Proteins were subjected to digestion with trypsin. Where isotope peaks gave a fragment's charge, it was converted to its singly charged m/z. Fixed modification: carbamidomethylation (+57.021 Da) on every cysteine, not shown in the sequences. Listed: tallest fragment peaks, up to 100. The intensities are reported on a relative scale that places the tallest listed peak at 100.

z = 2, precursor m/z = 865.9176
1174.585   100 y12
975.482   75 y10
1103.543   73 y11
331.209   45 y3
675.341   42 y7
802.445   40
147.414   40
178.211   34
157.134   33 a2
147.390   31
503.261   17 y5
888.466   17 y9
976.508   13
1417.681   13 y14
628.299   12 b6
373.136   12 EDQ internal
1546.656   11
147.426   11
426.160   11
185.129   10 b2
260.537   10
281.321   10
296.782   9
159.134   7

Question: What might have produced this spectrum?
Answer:
1) ALEDQAQSNVTAGN(+0.98)GVR 0.98

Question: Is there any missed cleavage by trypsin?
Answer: Missed sites: 0.

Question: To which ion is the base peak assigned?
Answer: m/z 1174.585 is due to y12, that is, the last 12 residues (AQSNVTAGNGVR), charge 1+.

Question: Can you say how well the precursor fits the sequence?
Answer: Calculation gives m/z 865.9188, hence an error of -1.4 ppm.

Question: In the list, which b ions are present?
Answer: b2 and b6.